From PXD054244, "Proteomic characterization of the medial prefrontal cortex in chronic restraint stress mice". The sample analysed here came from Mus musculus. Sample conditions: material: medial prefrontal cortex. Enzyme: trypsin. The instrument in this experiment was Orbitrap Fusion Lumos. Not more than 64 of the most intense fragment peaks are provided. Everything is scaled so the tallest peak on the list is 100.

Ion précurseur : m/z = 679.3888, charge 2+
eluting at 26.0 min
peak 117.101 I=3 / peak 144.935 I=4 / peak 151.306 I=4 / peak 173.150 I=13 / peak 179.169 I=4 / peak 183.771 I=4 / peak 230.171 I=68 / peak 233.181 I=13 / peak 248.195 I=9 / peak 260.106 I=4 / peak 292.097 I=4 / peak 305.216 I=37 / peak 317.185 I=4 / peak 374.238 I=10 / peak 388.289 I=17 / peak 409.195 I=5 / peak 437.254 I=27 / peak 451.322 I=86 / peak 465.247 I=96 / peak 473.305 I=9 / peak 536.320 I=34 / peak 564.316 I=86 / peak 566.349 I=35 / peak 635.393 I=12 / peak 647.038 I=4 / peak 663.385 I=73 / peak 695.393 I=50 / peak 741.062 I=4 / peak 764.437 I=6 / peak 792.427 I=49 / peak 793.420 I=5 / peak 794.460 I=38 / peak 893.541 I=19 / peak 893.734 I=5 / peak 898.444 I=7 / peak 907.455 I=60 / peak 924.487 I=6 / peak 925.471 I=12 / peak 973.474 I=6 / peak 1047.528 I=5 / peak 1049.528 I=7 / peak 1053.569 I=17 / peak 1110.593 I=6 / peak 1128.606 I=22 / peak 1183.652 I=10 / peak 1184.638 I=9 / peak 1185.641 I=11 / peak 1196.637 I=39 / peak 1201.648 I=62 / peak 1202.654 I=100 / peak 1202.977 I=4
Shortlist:
1. [TMTpro]-MAGVEDK[TMTpro] [fair, 70%]
Fragment matches: y1+ (451.32), b3+ (564.32), b4+ (663.39), b6+ (907.46), y3+ (695.39), b5+ (792.43), y4+ (794.46), whole tag (305.22), y2+ (566.35), a3+ (536.32), a4+ (635.39), a5+ (764.44)